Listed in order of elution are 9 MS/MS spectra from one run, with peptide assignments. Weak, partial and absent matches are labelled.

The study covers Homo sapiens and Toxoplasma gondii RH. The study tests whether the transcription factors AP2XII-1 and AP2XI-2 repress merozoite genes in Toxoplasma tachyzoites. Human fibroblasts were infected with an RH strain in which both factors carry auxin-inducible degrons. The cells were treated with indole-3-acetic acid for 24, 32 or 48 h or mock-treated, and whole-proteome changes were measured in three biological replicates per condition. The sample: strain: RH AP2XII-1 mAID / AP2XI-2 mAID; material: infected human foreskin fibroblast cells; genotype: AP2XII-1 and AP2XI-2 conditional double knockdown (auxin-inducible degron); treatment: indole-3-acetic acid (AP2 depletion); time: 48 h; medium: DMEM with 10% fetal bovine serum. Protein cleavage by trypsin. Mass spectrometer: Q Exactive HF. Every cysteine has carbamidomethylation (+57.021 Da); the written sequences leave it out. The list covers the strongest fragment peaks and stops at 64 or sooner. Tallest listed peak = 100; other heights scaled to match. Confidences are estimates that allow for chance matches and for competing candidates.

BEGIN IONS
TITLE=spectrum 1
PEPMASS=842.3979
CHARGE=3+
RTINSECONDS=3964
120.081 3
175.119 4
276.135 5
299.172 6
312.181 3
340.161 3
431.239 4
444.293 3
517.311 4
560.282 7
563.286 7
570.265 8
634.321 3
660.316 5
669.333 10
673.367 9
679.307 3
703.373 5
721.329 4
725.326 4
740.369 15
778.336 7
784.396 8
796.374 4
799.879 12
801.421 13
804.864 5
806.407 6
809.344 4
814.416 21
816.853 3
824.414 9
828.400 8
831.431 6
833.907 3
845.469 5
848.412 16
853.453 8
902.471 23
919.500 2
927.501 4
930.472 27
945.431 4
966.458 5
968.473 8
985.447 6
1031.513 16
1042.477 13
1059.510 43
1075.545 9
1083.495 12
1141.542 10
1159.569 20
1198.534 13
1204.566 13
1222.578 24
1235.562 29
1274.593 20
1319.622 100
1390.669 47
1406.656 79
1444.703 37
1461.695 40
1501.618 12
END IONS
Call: AVQAAN(deam)GDTPHAGEETECGAIVLGR as its M+1 isotope, good
Annotated peaks: 175.119 y1 | 444.293 y4 | 845.469 y8 | 1390.669 y13 | 1461.695 y14 | 799.879 y15^2 | 848.412 y16^2 | 1042.477 y20^2 | 299.172 b3 | 725.326 b15^2

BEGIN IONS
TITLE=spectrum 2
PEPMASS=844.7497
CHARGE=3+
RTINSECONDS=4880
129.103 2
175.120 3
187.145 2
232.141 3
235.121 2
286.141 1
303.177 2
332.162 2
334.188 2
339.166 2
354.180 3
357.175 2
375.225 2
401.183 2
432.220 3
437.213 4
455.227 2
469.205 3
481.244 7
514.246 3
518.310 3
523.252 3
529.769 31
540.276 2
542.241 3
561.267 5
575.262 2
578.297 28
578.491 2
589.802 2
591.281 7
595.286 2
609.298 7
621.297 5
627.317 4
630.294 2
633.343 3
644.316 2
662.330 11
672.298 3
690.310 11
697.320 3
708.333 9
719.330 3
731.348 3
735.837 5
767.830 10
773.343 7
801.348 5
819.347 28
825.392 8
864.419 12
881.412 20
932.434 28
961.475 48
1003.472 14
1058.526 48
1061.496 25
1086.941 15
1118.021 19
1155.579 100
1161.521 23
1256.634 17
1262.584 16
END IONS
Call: ASPYASATPGAQTATPPPGVSPSFDR as its M+2 isotope, good
Annotated peaks: 175.120 y1 | 437.213 y3 | 621.297 y5 | 708.333 y6 | 864.419 y8 | 961.475 y9 | 481.244 y9^2 | 1058.526 y10 | 529.769 y10^2 | 1155.579 y11 | 578.297 y11^2 | 1256.634 y12 | 690.310 y6-H2O | 401.183 b4-H2O | 630.294 b7-H2O | 731.348 b8-H2O | 332.162 int. PYA | 354.180 int. PGAQ | 357.175 int. SATP | 455.227 int. PGAQT | 591.281 int. PYASAT

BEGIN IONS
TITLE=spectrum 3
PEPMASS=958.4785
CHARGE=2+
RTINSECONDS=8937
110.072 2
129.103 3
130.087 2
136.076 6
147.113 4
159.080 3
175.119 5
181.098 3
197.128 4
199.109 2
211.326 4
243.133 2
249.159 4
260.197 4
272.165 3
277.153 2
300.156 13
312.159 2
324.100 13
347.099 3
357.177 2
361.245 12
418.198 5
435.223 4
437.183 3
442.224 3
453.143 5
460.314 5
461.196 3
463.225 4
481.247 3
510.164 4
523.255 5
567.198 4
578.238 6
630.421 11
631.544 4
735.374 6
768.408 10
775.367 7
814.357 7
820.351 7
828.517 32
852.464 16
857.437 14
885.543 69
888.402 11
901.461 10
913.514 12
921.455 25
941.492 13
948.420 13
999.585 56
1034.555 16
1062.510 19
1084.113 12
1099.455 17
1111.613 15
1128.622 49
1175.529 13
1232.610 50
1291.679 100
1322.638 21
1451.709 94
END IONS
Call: GELYCYENGPTGLVTLK as its M+2 isotope, firm
Annotated peaks: 147.113 y1 | 260.197 y2 | 361.245 y3 | 460.314 y4 | 630.421 y6 | 828.517 y8 | 885.543 y9 | 999.585 y10 | 1128.622 y11 | 1291.679 y12 | 1451.709 y13 | 300.156 b3 | 463.225 b4 | 129.103 y1-H2O | 130.087 y1-NH3 | 1111.613 y11-NH3 | 272.165 a3 | 435.223 a4 | 181.098 int. PT-H2O | 199.109 int. PT | 243.133 int. EL | 249.159 int. LY-CO | 277.153 int. LY | 324.100 int. YC | 437.183 int. LYC | 453.143 int. CYE | 136.076 imm(Y)

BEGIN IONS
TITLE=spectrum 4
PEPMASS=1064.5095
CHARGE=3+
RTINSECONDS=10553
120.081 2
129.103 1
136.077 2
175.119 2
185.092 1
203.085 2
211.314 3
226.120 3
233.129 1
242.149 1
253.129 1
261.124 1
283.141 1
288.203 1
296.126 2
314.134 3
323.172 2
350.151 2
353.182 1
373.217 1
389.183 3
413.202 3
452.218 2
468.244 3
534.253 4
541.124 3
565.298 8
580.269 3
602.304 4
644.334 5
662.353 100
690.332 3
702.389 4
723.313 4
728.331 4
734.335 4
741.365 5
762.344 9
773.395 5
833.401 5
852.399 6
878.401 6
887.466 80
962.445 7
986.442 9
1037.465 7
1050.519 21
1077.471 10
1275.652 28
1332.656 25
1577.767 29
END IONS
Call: MAFPSEVGPSPYYSVTGSGPQYPQPPTGYK as its M+2 isotope, good
Annotated peaks: 468.244 y4 | 565.298 y5 | 662.353 y6 | 887.466 y8 | 1050.519 y9 | 1275.652 y11 | 1332.656 y12 | 1577.767 y15 | 203.085 b2 | 350.151 b3 | 762.344 b7 | 129.103 y1-H2O | 644.334 y6-H2O | 323.172 y6-NH3^2 | 773.395 y7-NH3 | 185.092 int. PS | 226.120 int. PQ | 233.129 int. PY-CO | 261.124 int. PY | 283.141 int. GPQ | 296.126 int. PSE-H2O | 314.134 int. PSE | 353.182 int. PPTG | 389.183 int. PQY | 413.202 int. PSEV | 120.081 imm(F) | 136.077 imm(Y)

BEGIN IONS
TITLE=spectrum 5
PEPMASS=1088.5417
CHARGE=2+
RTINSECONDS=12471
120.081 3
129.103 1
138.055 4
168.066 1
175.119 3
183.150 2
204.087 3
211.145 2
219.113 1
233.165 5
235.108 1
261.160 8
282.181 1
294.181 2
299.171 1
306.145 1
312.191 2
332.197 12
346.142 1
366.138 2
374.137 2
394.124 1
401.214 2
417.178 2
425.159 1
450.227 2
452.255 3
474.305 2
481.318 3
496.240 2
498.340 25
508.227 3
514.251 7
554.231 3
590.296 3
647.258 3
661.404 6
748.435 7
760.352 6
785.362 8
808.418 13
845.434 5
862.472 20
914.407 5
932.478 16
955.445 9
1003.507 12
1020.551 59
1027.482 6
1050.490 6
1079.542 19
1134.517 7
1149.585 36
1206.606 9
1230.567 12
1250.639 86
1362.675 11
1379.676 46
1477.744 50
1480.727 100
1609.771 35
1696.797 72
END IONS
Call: FLAFSETETESANSYPLLR as its M+1 isotope, firm
Annotated peaks: 175.119 y1 | 498.340 y4 | 661.404 y5 | 748.435 y6 | 862.472 y7 | 1020.551 y9 | 1149.585 y10 | 1250.639 y11 | 1379.676 y12 | 1480.727 y13 | 1609.771 y14 | 1696.797 y15 | 261.160 b2 | 332.197 b3 | 481.318 y4-NH3 | 233.165 a2 | 183.150 int. PL-CO | 211.145 int. PL | 219.113 int. AF | 235.108 int. FS | 306.145 int. AFS | 120.081 imm(F)

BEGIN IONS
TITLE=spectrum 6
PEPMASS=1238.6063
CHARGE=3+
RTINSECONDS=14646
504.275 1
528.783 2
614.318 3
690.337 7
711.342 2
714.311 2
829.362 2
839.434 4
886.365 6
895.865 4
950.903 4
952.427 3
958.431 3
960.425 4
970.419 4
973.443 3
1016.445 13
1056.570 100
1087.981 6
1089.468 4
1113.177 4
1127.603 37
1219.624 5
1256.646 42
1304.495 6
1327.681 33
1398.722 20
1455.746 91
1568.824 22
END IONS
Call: AGEQEGEKEETN(deam)GQAETQLLLGAAEAPGLVGEEISR as its M+2 isotope, fair / AGEQEGEKEETNGQAETQLLLGAAEAPGLVGEEISR as its M+3 isotope, speculative
Either deamidation, or the instrument picked a heavier isotope.
Annotated peaks for the leading candidate: 504.275 y4 | 690.337 y6 | 1056.570 y10 | 528.783 y10^2 | 1127.603 y11 | 1256.646 y12 | 1327.681 y13 | 1398.722 y14 | 1455.746 y15 | 1568.824 y16 | 829.362 b8 | 886.365 b17-H2O^2

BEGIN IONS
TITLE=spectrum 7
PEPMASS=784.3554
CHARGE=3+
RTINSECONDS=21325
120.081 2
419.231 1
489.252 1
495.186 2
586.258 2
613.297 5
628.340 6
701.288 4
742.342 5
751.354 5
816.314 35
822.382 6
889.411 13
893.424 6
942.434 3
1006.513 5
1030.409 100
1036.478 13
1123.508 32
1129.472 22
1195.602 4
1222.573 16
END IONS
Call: RAGDADDDVDVVSFFEW(diox)FTK, good
Annotated peaks: 613.297 y4 | 742.342 y5 | 889.411 y6 | 1036.478 y7 | 1123.508 y8 | 1222.573 y9 | 586.258 b6 | 701.288 b7 | 816.314 b8 | 1030.409 b10 | 1129.472 b11 | 495.186 int. FEW(diox) | 120.081 imm(F)

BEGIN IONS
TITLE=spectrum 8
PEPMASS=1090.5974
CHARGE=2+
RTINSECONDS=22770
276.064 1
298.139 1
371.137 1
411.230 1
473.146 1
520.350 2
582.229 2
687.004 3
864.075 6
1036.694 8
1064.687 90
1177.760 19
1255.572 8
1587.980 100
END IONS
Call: DCNTTPEALLPPLLVLISGR as its M+1 isotope, tentative
Annotated peaks: 1064.687 y10 | 1177.760 y11 | 1587.980 y15 | 276.064 b2 | 473.146 b4-H2O | 298.139 int. PEA | 520.350 int. PPLLV

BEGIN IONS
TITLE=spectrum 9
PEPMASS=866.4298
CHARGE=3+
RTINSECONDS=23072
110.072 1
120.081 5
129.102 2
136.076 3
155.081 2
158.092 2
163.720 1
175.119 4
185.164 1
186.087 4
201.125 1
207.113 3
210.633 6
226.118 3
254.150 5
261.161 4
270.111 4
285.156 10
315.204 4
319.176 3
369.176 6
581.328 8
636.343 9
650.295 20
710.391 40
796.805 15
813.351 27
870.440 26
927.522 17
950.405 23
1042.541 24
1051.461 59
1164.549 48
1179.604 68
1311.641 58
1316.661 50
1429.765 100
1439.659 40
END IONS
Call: YAPN(deam)GVLVETLQFLTHYMAEGSR, good
Annotated peaks: 175.119 y1 | 319.176 y3 | 650.295 y6 | 813.351 y7 | 950.405 y8 | 1051.461 y9 | 1164.549 y10 | 1311.641 y11 | 1439.659 y12 | 158.092 y1-NH3 | 207.113 a2 | 261.161 int. FL | 270.111 int. PN(deam)G | 369.176 int. PN(deam)GV | 581.328 int. PN(deam)GVLV | 110.072 imm(H) | 120.081 imm(F) | 136.076 imm(Y)